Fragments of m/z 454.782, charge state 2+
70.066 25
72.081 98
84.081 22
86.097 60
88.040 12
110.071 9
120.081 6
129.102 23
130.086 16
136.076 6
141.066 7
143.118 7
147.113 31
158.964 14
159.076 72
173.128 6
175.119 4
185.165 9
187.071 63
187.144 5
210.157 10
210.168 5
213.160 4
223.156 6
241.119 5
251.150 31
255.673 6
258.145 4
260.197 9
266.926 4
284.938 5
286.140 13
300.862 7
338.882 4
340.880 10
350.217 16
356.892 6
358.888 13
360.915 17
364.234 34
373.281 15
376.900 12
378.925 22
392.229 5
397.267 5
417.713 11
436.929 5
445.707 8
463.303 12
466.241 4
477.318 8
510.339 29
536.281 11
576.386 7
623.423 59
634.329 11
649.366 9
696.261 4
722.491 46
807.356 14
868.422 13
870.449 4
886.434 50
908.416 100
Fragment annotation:
  72.081 Imm-V
  159.076 a_2
  187.071 b_2
  86.097 Imm-L/I
  623.423 y_5
  722.491 y_6
  364.234 int LHL
  147.113 y_1
  251.150 int LH
  510.339 y_4
  129.102 y_1-18
  84.081 Imm-K-17
  130.086 y_1-17
  350.217 int VLH
  373.281 y_3
  286.140 b_3
  88.040 a_1
  463.303 int VLHL
  536.281 b_5
  649.366 b_6
  260.197 y_2
  110.071 Imm-H
  185.165 int VL-28
  477.318 int LHLL
  223.156 int LH-28
  255.673 y_4^2
  397.267 y_7^2
  258.145 a_3
  213.160 int VL
Best match: DAVLHLLK 99%
Elemental formula: C42H73N11O11 | Monoisotopic mass: 907.5491 Da | Matched intensity: 63% | Taxon: Nitrososphaera viennensis

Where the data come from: The sample derives from Nitrososphaera viennensis EN76. Membrane fractions were isolated by ultracentrifugation, solubilised with DDM and separated by 3-12% BN-PAGE or 15% SDS-Tricine-PAGE. Gel bands were reduced, alkylated and digested with trypsin, chymotrypsin or GluC, then desalted on C18 StageTips. Analysis by nanoLC-MS/MS on a Q Exactive HF-X with HCD. Sample conditions: strain: EN76; material: membrane fraction; medium: freshwater medium with ammonium chloride and pyruvate; setting: continuous bioreactor culture; extract: n-dodecyl-beta-D-maltoside solubilised membrane proteins, gel bands. Digested with trypsin. Note that fragments of known charge are reported as if singly charged.